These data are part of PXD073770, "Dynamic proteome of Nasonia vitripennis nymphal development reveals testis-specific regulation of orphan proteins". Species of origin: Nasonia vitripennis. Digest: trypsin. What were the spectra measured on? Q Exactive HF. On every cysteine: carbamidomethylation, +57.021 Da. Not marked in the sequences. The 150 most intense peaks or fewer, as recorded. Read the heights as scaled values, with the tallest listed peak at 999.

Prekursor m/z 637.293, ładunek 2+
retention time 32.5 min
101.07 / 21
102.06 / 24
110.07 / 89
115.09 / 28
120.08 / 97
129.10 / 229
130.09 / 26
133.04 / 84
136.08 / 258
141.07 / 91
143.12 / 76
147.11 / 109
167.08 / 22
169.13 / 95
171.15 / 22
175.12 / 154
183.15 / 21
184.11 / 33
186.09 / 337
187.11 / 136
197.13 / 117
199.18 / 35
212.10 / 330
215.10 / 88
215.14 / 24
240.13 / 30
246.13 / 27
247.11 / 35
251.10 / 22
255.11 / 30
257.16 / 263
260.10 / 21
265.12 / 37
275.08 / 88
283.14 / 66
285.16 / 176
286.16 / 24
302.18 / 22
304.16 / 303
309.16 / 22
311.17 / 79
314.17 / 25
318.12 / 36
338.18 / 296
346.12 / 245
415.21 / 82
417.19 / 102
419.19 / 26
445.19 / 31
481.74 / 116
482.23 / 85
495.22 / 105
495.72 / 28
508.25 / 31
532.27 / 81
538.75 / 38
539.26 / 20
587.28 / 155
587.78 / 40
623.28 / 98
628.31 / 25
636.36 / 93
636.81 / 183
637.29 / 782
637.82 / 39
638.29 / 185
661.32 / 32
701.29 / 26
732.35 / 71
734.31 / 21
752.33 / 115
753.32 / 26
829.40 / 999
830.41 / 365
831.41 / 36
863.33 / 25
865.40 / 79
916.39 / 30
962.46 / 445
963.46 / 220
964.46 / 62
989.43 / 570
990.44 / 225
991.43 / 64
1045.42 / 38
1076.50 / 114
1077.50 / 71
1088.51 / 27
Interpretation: GGAVCPAEIDER
Confidence: 99%
Formula: C51H84N16O20S | Share of listed intensity explained: 48% | Backbone bonds with an ion: 9 of 11 | Protein match: Uncharacterized protein (A0A7M7TAN9) | Species: Nasonia vitripennis
Matched peaks:
ion	m/z
E immonium	102.06
C(cam) immonium	133.04
y1	175.12
b3	186.09
a4	257.16
b4	285.16
b4+i	286.16
y2	304.16
int AEI	314.17
y7^2	415.21
a5	417.19
y3	419.19
b5	445.19
y8^2	495.22
y8^2+i	495.72
y4	532.27
precursor^2	637.29
y5	661.32
y6	732.35
y7	829.40
y7+i	830.41
y7+2i	831.41
y8	989.43
y8+i	990.44
y9	1088.51
Probable second peptide in the scan: VPNPIESCTQK, charge 2, m/z 636.81; its peaks: y1 147.11, b2 197.13, b3 311.17, y5 623.28, y6 752.33, y8 962.46, y9 1076.50